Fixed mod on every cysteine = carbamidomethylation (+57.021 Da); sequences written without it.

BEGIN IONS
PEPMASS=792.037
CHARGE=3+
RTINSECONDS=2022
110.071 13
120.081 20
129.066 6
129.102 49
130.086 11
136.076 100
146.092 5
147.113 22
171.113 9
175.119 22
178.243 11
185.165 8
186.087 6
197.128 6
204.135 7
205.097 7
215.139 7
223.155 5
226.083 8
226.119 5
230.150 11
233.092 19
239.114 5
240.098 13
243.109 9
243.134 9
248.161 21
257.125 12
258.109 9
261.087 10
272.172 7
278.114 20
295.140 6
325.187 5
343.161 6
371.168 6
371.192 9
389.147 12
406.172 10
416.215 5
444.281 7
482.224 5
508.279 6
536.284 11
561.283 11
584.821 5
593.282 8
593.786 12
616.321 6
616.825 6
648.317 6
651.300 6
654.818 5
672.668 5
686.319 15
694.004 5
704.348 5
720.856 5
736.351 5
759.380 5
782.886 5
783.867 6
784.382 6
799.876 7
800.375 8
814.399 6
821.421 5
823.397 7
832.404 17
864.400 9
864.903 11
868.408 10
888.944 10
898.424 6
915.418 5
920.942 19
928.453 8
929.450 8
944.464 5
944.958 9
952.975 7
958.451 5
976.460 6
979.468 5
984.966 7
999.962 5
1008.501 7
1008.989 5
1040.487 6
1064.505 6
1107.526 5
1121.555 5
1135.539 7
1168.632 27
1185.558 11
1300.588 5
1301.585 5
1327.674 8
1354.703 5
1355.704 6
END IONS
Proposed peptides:
#1 YNQQLEQVAN(deam)NREYDM(ox)LTK (0.98)
PTMs: deamidation on N10 and oxidation on M16 | Backbone bonds with an ion: 12 of 18 | Neutral mass: 2373.089 Da | Residues whose order the peaks leave open: Y1-N2, Q7-V8, N11-R12, E13-D15, M16-L17
Fragment ions: [(136.076, "Imm-Y"), (129.102, "y1-H2O"), (147.113, "y1"), (248.161, "y2"), (278.114, "b2"), (920.942, "y15^2+"), (832.404, "y14-CH4SO^2+"), (686.319, "y11^2+"), (389.147, "b3-NH3"), (593.786, "y9^2+ isotope"), (130.086, "y1-NH3"), (230.150, "y2-H2O"), (561.283, "y9-CH4SO^2+"), (1185.558, "y9"), (864.903, "y14^2+ isotope"), (406.172, "b3"), (888.944, "y15-CH4SO^2+"), (261.087, "b2-NH3"), (864.400, "y14^2+"), (371.192, "internal QLE"), (593.282, "y9^2+"), (800.375, "y13^2+ isotope"), (984.966, "y16^2+"), (799.876, "y13^2+"), (444.281, "y4-CH4SO"), (952.975, "y16-CH4SO^2+"), (508.279, "y4"), (976.460, "y16-NH3^2+"), (371.168, "internal NQQ"), (1040.487, "y17-NH3^2+"), (1301.585, "y10 isotope"), (1121.555, "y9-CH4SO"), (1300.588, "y10"), (915.418, "y7")]

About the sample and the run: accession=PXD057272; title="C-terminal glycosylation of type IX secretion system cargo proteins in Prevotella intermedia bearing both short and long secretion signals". Sampled organism(s): Prevotella intermedia ATCC 25611 = DSM 20706. Sample conditions: strain: ATCC 25611; medium: brain-heart infusion and tryptic soy broth with hemin, vitamin K and cysteine; time: 24 h growth. Proteins were cut into peptides with trypsin. These spectra were measured on Orbitrap Fusion Lumos.